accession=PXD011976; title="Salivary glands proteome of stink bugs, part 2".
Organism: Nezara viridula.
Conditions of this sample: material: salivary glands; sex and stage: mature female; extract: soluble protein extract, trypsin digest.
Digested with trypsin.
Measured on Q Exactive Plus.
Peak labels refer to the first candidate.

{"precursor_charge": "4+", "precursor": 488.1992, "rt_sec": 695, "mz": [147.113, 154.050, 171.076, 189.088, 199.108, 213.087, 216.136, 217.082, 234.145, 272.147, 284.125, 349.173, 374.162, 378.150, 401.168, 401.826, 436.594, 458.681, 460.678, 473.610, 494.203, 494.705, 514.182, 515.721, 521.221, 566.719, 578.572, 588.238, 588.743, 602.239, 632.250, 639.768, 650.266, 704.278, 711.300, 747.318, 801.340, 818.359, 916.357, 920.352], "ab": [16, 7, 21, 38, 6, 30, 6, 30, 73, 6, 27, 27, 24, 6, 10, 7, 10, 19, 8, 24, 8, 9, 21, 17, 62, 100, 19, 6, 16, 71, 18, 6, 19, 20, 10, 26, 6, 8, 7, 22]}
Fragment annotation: 147.11 is y_1 +K, 234.15 is y_2 +S, 349.17 is y_3 +D, 521.22 is y_5 +GD, 650.27 is y_6 +E, 747.32 is y_7 +P, 374.16 is y_7^2, 818.36 is y_8 +A, 515.72 is y_10^2 +PD, 578.57 is y_16^3, 217.08 is b_2 +SE, 920.35 is b_8, 460.68 is b_8^2, 566.72 is b_10^2 +PD, 378.15 is b_10^3, 602.24 is b_11^2 +A, 401.83 is b_11^3, 216.14 is y_2-H2O, 632.25 is y_6-H2O, 401.17 is y_8-NH3^2, 916.36 is y_9-NH3, 458.68 is y_9-NH3^2, 639.77 is y_12-H2O^2, 189.09 is a_2, 213.09 is internal-PD, 284.13 is internal-PDA, 514.18 is internal-PEGDD
Putative IDs:
#1 SEDANHEHPDAPEGDDSK (firm, 99%)
Elemental formula: C77H112N24O36
Calculated monoisotopic mass: 1948.7671 Da
Error: +0.3 ppm
Matched intensity: 83%
Bond coverage: 9 of 17
Precursor neutral mass: 1948.768 Da
Order not shown by the fragments: S1-E2, D3-H8, P9-D10, G14-D15